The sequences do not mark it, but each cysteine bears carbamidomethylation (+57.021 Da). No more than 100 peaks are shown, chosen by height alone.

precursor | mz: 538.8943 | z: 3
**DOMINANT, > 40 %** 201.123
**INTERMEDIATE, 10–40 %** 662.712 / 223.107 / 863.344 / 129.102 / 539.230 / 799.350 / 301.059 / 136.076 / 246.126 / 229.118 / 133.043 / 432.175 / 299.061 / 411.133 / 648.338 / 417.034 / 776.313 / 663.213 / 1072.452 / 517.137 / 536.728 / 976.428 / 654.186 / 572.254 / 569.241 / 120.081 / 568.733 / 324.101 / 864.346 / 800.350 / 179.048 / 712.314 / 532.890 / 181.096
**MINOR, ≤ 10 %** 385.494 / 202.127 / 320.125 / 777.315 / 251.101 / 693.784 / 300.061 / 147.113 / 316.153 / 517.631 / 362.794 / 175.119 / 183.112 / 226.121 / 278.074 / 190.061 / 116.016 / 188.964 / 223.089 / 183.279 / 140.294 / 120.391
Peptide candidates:
* DLSYCLSGM(+15.99)YD(-18.01)HR | 0.85
* anything else | 0.15
Chemical formula: C68H99N19O23S2
Calculated mass: 1613.6603 Da
Error: +0.5 ppm
Explained intensity: 46%
Bond coverage: 8 of 12
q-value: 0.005
Organism: Homo sapiens
Measured neutral mass: 1613.661 Da
Ion assignments: 175.119 = y(1), 572.254 = y(4), 776.313 = y(6), 863.344 = y(7), 432.175 = y(7)^2, 976.428 = y(8), 568.733 = y(9)^2, 693.784 = y(11)^2, 229.118 = b(2), 316.153 = b(3), 712.314 = y(6)-CH4SO, 799.350 = y(7)-CH4SO, 201.123 = a(2), 532.890 = parent-H2O^3, 411.133 = int. SYC, 133.043 = imm(C(cam)), 136.076 = imm(Y), 202.127 = a(2)+i, 777.315 = y(6)+i, 800.350 = y(7)-CH4SO+i, 864.346 = y(7)+i

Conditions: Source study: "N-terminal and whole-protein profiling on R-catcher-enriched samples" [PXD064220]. Biological source: Homo sapiens. Conditions of this sample: material: cell line lysate, R-catcher-enriched proteins; treatment: R-catcher pull-down (N-terminal arginylation binder); extract: whole-protein tryptic digest, high-pH RPLC fractionated; fraction: high-pH fraction 04. The digest was prepared with trypsin. Which instrument and fragmentation? Q Exactive and HCD.